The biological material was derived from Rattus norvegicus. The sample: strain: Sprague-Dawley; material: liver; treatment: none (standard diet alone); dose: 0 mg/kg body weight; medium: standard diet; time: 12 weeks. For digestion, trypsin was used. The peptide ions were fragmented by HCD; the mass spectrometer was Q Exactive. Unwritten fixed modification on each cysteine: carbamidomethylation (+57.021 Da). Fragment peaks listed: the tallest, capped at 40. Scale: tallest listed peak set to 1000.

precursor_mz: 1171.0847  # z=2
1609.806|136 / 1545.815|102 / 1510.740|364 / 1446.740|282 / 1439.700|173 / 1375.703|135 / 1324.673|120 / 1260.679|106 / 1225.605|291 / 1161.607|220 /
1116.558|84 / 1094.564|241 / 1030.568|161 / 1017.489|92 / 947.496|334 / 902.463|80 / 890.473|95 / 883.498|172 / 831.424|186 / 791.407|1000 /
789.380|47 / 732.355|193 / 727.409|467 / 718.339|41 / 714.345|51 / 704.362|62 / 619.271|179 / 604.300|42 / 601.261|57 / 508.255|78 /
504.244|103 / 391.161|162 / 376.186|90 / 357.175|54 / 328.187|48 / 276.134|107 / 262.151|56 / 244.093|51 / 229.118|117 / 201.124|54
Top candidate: DLFQDLVADVMFGVPSVM[+15.9949]VSR
Chance of being right: 99%
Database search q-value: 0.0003; Precursor neutral mass: 2340.155 Da
Peak annotations: a2 = 201.12; b2 = 229.12; int(QD) = 244.09; y2 = 262.15; int(FQ) = 276.13; int(DLV) = 328.19; int(QDL) = 357.18; b3 = 376.19; int(FQD) = 391.16; b4 = 504.24; y4 = 508.26; b5-H2O = 601.26; y11-H2O++ = 604.30; b5 = 619.27; a6 = 704.36; b6-H2O = 714.35; y7-CH4SO = 727.41; b6 = 732.36; y7 = 791.41; b7 = 831.42; y9-CH4SO = 883.50; y8 = 890.47; b8 = 902.46; y9 = 947.50; b9 = 1017.49; y10-CH4SO = 1030.57; y10 = 1094.56; b10 = 1116.56; y11-CH4SO = 1161.61; y11 = 1225.61; y12-CH4SO = 1260.68; y12 = 1324.67; y13-CH4SO = 1375.70; y13 = 1439.70; y14-CH4SO = 1446.74; y14 = 1510.74; y15-CH4SO = 1545.82; y15 = 1609.81